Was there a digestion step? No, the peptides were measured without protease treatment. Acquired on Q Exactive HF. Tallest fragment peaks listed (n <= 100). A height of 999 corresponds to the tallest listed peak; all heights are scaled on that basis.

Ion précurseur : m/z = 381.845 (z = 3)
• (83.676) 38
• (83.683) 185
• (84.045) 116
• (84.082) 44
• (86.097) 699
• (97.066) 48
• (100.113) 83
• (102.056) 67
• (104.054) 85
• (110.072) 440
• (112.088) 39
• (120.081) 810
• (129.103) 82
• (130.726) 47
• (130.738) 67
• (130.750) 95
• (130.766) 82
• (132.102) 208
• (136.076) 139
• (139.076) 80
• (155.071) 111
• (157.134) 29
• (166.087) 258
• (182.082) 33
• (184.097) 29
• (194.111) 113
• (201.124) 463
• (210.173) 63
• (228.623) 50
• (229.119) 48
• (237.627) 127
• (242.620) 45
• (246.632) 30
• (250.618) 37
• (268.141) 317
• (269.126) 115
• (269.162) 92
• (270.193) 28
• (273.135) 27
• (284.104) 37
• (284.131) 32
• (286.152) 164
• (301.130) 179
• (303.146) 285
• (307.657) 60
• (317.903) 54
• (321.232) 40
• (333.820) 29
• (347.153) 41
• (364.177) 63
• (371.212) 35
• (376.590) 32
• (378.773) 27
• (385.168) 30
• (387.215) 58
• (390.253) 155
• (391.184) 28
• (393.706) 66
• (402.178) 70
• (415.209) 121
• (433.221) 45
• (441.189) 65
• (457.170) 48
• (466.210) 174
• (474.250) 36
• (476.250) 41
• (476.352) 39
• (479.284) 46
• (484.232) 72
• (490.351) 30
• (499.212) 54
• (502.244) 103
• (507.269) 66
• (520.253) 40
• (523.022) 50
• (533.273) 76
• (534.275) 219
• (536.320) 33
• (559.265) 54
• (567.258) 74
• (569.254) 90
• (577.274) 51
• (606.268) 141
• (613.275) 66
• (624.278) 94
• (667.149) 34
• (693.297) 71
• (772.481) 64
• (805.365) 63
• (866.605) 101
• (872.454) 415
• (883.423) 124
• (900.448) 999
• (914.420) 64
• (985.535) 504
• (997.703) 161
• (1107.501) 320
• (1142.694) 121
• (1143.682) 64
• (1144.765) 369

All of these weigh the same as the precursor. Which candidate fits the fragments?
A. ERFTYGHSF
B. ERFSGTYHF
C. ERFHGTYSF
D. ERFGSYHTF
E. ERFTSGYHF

Candidate B.

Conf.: 99%
Ions assigned:
| m/z | ion |
|---|---|
| 84.05 | imm E-18 |
| 102.06 | a(1) |
| 110.07 | imm H |
| 112.09 | imm R-17 |
| 120.08 | imm F |
| 136.08 | imm Y |
| 166.09 | y(1) |
| 268.14 | b(2)-18 |
| 269.13 | b(2)-17 |
| 284.13 | y(4)(2+) |
| 286.15 | b(2) |
| 303.15 | y(2) |
| 347.15 | y(6)-18(2+) |
| 402.18 | int TYH |
| 415.21 | b(3)-18 |
| 433.22 | b(3) |
| 466.21 | y(3) |
| 502.24 | b(4)-18 |
| 520.25 | b(4) |
| 559.27 | b(5)-18 |
| 567.26 | y(4) |
| 577.27 | b(5) |
| 606.27 | y(5)-18 |
| 624.28 | y(5) |
| 693.30 | y(6)-18 |